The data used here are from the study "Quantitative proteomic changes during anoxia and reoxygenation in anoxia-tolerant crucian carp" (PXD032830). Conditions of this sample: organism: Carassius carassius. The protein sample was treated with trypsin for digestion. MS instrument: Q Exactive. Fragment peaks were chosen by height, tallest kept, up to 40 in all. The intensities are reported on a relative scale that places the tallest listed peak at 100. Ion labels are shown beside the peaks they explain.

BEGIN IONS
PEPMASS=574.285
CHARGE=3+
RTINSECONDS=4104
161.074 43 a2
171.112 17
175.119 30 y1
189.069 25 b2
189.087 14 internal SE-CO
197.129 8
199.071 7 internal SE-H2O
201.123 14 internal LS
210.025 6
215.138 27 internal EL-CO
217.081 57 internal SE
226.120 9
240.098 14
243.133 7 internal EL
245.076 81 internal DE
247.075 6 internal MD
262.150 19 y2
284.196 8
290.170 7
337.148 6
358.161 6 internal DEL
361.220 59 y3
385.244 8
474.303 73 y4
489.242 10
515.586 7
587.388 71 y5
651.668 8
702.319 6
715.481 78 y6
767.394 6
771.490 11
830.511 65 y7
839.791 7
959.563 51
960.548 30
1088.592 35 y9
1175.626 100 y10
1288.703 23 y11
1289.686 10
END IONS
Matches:
1) GMDELSEEDKLIVSR: 99%
Mods: none | Molecular formula: C71H121N19O28S | Bonds covered: 11 of 14 | Observed mass: 1719.833 Da | Cleavage: one end was not made by the enzyme